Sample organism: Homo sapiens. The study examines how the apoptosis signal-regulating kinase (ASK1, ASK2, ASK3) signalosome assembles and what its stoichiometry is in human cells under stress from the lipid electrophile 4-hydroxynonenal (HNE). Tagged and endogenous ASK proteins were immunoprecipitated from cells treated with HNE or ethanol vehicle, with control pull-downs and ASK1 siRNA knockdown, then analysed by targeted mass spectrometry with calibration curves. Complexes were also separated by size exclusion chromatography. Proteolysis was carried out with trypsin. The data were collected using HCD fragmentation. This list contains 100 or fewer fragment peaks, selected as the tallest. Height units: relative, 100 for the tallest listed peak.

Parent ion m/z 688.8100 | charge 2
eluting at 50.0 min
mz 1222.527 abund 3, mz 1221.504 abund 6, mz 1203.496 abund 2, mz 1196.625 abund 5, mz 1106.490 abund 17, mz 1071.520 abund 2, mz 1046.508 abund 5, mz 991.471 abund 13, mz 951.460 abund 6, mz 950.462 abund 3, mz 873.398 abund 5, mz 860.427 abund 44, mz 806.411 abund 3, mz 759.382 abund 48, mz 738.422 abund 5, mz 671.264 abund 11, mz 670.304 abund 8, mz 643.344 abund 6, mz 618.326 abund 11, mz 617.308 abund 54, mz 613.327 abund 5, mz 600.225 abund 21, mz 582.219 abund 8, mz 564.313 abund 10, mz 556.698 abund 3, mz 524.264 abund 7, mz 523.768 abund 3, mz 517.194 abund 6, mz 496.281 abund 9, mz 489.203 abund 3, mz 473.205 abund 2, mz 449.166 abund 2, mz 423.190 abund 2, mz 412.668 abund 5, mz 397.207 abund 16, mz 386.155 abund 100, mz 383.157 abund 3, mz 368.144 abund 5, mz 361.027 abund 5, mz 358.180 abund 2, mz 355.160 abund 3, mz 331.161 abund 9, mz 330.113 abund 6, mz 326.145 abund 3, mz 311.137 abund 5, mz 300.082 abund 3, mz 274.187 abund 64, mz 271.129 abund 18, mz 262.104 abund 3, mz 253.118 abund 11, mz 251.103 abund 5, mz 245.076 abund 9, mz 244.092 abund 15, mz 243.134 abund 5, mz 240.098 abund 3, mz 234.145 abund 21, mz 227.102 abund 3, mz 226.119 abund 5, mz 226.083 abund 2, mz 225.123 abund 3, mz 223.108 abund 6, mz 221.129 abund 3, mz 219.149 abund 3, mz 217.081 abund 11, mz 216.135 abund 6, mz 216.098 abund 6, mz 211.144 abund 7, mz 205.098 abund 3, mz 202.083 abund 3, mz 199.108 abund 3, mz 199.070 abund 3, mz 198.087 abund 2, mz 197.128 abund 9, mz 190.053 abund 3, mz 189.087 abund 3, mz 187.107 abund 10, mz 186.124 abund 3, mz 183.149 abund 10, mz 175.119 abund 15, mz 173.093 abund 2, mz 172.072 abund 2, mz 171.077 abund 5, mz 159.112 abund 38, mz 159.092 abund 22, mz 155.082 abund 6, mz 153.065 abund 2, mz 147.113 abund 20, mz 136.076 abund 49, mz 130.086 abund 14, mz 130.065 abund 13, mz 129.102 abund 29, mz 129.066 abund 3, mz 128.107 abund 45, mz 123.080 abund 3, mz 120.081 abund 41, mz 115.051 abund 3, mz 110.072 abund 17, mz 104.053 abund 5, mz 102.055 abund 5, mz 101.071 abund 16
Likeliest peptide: [Acetyl]-IDDMTAAPMDVR
Probability: 0.90
Mods: acetylation on the N-terminus; Molecular formula: C56H93N15O21S2; Explained intensity: 44%; Bonds covered: 7 of 11; From protein: Replication protein A 32 kDa subunit (RPA2, P15927); Residues: 94-105; Residues whose order the peaks leave open: I1-D2, P8-D10
Explained peaks: imm M (104.053), a1 (128.107), internal-TA-H2O (155.082), internal-TA (173.093), y1 (175.119), a2 (243.134), b2-H2O (253.118), b2 (271.129), y2 (274.187), b3-H2O (368.144), b3 (386.155), a4 (489.203), b4 (517.194), b5-H2O (600.225), y5 (617.308), b6-H2O (671.264), y7 (759.382), y8 (860.427), y9 (991.471), y10 (1106.490), y11-H2O (1203.496)